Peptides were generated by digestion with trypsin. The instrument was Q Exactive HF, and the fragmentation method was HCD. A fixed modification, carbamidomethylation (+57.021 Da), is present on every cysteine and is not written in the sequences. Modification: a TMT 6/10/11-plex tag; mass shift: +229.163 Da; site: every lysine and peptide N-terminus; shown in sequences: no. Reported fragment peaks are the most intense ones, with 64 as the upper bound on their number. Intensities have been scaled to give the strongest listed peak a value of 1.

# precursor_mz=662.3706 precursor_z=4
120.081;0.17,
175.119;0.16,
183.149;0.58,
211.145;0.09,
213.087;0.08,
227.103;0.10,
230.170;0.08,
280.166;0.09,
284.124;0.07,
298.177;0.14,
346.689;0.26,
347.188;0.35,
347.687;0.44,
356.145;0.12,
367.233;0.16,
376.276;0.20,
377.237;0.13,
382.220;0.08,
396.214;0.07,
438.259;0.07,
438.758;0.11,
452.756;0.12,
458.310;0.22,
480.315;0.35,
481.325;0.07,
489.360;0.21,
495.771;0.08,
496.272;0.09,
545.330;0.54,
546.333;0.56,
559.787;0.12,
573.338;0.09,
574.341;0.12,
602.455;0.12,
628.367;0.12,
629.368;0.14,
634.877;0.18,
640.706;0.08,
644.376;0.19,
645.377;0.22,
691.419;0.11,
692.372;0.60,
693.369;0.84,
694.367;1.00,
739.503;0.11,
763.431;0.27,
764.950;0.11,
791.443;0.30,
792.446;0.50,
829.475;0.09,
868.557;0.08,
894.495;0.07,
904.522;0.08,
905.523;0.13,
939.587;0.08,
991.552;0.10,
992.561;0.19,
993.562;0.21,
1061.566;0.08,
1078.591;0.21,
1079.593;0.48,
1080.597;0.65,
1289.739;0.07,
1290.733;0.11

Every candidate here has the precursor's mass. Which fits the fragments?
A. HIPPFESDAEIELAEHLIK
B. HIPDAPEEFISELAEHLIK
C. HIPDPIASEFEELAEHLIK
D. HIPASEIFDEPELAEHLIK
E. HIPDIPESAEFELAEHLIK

It is B, HIPDAPEEFISELAEHLIK. b and y ion matches: 8 for A, 15 for B, 8 for C, 8 for D and 8 for E.

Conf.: very high
Matched peaks:
120.08  imm(F)
230.17  whole tag
367.23  b1
376.28  y1
382.22  b5++
480.32  b2
489.36  y2
559.79  b8++
602.46  y3
634.88  y9++
691.42  y10++
739.50  y4
763.43  b5
764.95  y11++
829.48  y12++
868.56  y5
939.59  y6